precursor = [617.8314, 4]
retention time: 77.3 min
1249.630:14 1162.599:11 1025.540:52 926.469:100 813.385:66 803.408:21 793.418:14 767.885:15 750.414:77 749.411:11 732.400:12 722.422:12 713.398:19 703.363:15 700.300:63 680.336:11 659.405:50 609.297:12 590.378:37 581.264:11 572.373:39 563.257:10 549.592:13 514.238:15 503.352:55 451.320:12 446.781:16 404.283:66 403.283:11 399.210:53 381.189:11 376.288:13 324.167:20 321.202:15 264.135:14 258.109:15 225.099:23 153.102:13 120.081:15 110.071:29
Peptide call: [TMTpro]-VVSC[Carbamidomethyl]LAEGVSHVIIGEDHSR
Reliability: 90%
Alternative assignments: nothing close
Calculated monoisotopic mass: 2467.2814 Da | Matched intensity: 74% | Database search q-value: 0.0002 | From protein: DNA ligase 4 (LIG4, P49917) | Position in protein: 852-871 | Precursor neutral mass: 2467.296 Da | Order not fixed by the main ion series: S3-C4, G8-V9, G15-E16, H18-R20
Fragment annotation: 926.469: y8; 750.414: b4; 404.283: b1; 813.385: y7; 700.300: y6; 503.352: b2; 399.210: y3; 1025.540: y9; 572.373: b3-H2O; 110.071: immonium H; 225.099: internal-SH; 803.408: y15²⁺; 324.167: internal-VSH; 767.885: y14²⁺; 258.109: internal-AEG; 703.363: y13²⁺; 514.238: y4; 1249.630: y11; 376.288: a1; 732.400: b4-H2O; 722.422: a4; 1162.599: y10; 381.189: internal-GVSH

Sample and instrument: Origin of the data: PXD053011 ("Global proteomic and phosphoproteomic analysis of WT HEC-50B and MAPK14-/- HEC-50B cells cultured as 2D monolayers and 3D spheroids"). Biological source: Homo sapiens. Sample conditions: strain: HEC-50B; material: cells; time: 12 days culture; extract: phosphopeptides (Fe-NTA enrichment); mixed conditions: wild type and MAPK14 knockout, 2D monolayer and 3D spheroid; fraction: 4. Peptides were produced with trypsin as the protease. The spectra come from Orbitrap Exploris 480, and fragmentation was by HCD.